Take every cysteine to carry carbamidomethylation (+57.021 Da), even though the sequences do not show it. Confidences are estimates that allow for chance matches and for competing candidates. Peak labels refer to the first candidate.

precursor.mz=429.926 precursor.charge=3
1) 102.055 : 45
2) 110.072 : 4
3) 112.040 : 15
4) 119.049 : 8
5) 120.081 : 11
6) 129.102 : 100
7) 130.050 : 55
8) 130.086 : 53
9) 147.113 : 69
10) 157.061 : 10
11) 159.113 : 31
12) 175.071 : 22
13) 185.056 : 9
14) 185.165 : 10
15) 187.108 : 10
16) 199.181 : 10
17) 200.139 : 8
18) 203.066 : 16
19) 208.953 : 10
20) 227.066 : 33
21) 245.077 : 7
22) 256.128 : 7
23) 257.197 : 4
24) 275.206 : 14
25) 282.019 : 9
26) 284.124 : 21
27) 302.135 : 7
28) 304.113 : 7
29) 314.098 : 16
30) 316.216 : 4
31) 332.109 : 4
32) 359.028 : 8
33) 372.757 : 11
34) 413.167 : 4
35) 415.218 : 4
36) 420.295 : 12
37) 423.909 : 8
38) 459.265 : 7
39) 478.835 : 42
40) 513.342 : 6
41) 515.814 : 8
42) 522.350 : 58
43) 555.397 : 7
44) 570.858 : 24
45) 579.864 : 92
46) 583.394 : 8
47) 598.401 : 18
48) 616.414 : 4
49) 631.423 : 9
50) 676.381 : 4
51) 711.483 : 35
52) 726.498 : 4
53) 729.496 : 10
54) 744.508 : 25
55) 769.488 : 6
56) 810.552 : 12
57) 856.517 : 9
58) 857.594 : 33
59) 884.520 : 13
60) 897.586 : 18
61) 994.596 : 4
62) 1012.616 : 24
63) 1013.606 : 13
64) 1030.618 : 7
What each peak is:
- 147.113: y1
- 275.206: y2
- 631.423: y5
- 316.216: y5^2
- 744.508: y6
- 372.757: y6^2
- 857.594: y7
- 478.835: y8^2
- 522.350: y9^2
- 579.864: y10^2
- 130.050: b1
- 245.077: b2
- 332.109: b3
- 129.102: y1-18
- 130.086: y1-17
- 257.197: y2-18
- 726.498: y6-18
- 420.295: y7-18^2
- 513.342: y9-18^2
- 570.858: y10-18^2
- 227.066: b2-18
- 314.098: b3-18
- 413.167: b4-18
- 102.055: a1
- 304.113: a3
- 159.113: internal SV-28
- 175.071: internal DS-28
- 185.056: internal DS-18
- 187.108: internal SV
- 203.066: internal DS
- 284.124: internal DSV-18
- 302.135: internal DSV
- 415.218: internal DSVI
Call: (ac)-SDSVILRSIKK (0.99)
PTMs: acetylation on the N-terminus; Formula: C56H102N16O18; Calculated monoisotopic mass: 1286.7558 Da; Share of listed intensity explained: 72%; Bonds covered: 8 of 10; Source protein: Bile salt export pump (ABCB11, O95342); Position in protein: 2-12

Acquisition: Sample from Homo sapiens. Conditions of this sample: method: Q Exactive, LC-MS/MS. Enzyme: trypsin. These are HCD spectra.